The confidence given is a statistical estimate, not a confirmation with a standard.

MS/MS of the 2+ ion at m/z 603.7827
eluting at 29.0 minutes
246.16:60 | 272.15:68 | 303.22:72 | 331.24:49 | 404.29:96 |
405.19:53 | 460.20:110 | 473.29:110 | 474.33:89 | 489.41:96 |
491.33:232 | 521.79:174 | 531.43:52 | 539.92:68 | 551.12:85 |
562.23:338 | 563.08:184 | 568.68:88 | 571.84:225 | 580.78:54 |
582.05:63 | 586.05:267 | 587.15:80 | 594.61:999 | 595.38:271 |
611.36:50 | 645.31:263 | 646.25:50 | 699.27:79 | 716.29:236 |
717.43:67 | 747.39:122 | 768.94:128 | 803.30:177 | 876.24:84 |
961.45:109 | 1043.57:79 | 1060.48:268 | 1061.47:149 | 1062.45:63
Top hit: MQAEGQASGTVQ, 0.99
PTMs: none | Calculated monoisotopic mass: 1205.5347 Da | Cleavages seen: 7 of 11 | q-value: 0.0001 | Observed mass: 1205.551 Da | Residues whose order the peaks leave open: M1-A3, G5-Q6, G9-T10
Assigned peaks:
246.16:60 y2 | 272.15:68 ? | 303.22:72 a3 | 331.24:49 b3 | 404.29:96 y4 |
405.19:53 ? | 460.20:110 b4 | 473.29:110 y5-18 | 474.33:89 ? | 489.41:96 ? |
491.33:232 y5 | 521.79:174 ? | 531.43:52 ? | 539.92:68 ? | 551.12:85 ? |
562.23:338 y6 | 563.08:184 ? | 568.68:88 ? | 571.84:225 ? | 580.78:54 ? |
582.05:63 ? | 586.05:267 ? | 587.15:80 ? | 594.61:999 precursor-18^2+ | 595.38:271 ? |
611.36:50 ? | 645.31:263 b6 | 646.25:50 b6 iso1 | 699.27:79 b7-17 | 716.29:236 b7 |
717.43:67 b7 iso1 | 747.39:122 y8 | 768.94:128 ? | 803.30:177 b8 | 876.24:84 ? |
961.45:109 b10 | 1043.57:79 b11-17 | 1060.48:268 b11 | 1061.47:149 b11 iso1 | 1062.45:63 ?

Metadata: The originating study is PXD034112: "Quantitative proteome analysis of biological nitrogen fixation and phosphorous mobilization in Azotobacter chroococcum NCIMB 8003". Sample details: organism: Azotobacter chroococcum; strain: NCIMB 8003; material: cells. The sample was digested using trypsin. Instrument used: Orbitrap Fusion. Fragmentation used: CID. Fragment masses are of low resolution, good to about 0.5 m/z.